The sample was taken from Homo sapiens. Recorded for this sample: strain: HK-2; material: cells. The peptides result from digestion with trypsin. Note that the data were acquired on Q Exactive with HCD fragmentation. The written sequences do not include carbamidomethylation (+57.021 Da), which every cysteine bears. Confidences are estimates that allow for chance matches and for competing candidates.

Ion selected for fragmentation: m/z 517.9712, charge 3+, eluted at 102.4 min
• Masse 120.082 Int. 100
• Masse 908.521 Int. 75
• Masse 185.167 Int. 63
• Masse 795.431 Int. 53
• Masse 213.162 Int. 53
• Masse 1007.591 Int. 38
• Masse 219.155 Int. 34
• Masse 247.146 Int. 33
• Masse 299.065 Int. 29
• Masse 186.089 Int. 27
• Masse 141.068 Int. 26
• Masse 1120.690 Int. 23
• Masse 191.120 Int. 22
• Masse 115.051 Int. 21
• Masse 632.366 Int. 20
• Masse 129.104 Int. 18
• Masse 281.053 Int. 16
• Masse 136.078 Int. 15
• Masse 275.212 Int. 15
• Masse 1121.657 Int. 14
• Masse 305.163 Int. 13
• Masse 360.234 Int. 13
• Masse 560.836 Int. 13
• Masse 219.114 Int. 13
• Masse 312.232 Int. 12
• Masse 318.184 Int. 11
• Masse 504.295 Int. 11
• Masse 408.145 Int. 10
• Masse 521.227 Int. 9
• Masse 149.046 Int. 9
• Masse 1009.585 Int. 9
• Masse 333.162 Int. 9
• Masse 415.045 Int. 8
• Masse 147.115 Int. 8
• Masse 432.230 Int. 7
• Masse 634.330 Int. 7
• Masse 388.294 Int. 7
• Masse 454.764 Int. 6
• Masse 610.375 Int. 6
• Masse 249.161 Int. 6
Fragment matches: {"115.05": "b2+", "120.08": "F immonium", "129.10": "y1-H2O+", "136.08": "Y immonium", "147.12": "y1+", "185.17": "VL-CO internal", "186.09": "b3+", "191.12": "AF-CO internal", "213.16": "VL internal", "219.11": "AF internal", "247.15": "FV internal", "275.21": "y2+", "305.16": "a4+", "312.23": "VLV internal", "318.18": "AFV internal", "333.16": "b4+", "360.23": "FVL internal", "388.29": "y3+", "408.15": "YDE internal", "432.23": "b5+", "454.76": "y7++", "504.30": "y8++", "521.23": "LYDE internal", "560.84": "y9++", "610.38": "y10++", "632.37": "y5+", "795.43": "y6+", "908.52": "y7+", "1007.59": "y8+", "1120.69": "y9+"}
What it could be:
#1 GGAFVLVLYDEIKK, about even, 50%
#2 GGAFVLVLYDELKK, about even, 50%
I/L variants: identical fragment masses.